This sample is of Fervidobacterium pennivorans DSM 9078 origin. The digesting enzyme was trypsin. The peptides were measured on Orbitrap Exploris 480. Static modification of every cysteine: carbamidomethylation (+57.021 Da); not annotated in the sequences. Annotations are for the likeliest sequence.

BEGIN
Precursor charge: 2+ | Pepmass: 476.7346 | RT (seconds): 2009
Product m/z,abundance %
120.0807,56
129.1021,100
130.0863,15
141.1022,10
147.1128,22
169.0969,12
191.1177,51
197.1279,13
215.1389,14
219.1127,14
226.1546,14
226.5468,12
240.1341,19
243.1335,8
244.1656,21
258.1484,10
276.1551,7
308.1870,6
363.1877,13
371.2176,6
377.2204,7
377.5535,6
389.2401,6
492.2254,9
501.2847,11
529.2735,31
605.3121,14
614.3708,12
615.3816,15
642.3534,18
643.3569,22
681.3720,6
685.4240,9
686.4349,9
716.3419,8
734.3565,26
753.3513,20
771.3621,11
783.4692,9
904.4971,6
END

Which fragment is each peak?
y(1)+ 147.11, y(2)+ 276.16, y(3)+ 363.19, y(4)+ 492.23, y(5)+ 605.31, y(6)+ 734.36, b(2)+ 219.11, y(1)-H2O+ 129.10, y(1)-NH3+ 130.09, y(6)-H2O+ 716.34, a(2)+ 191.12, immonium F 120.08

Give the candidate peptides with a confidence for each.
AFEIESEK
ID confidence: almost certain, 99%

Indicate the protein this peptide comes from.
Diguanylate cyclase (GGDEF) domain-containing protein (Ferpe_0785, H9UBK9), residues 763 to 770.

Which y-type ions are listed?
y1, y2, y3, y4, y5 and y6.

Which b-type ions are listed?
b2.